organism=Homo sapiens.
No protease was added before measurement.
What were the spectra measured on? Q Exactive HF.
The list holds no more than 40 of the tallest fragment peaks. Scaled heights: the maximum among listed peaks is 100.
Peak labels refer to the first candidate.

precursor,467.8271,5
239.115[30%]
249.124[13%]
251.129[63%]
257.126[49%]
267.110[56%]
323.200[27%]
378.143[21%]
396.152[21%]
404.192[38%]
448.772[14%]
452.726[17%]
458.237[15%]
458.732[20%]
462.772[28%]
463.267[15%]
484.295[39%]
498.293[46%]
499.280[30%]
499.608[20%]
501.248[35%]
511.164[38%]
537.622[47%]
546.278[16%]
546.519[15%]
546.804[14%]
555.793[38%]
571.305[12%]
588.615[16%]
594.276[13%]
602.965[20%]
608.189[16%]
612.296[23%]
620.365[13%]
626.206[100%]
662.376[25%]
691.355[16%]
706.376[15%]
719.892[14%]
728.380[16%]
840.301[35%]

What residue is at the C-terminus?
Histidine (H).

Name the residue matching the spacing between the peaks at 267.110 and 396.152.
The residue matching the gap of 129.042 is glutamate (E), residue mass 129.043.

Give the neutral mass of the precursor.
M = (m/z − 1.00728) × 5 = 2334.099 Da.

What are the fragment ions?
257.126 y2 +TH, 404.192 y3 +F, 501.248 y4 +P, 251.129 y4++, 458.732 y8++, 499.280 y13+++, 537.622 y14+++ +D, 267.110 b2 +HE, 396.152 b3 +E, 626.206 b5 +DD, 840.301 b7 +VD, 588.615 b15+++, 612.296 b16+++ +A, 378.143 b3-H2O, 608.189 b5-H2O, 239.115 a2, 249.124 int FT

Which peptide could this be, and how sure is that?
- HEEDDVDVRPARKSEAPFTH | 99%

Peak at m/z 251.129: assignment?
You are looking at y4++ at m/z 251.129, which corresponds to the last 4 residues (PFTH), charge 2+.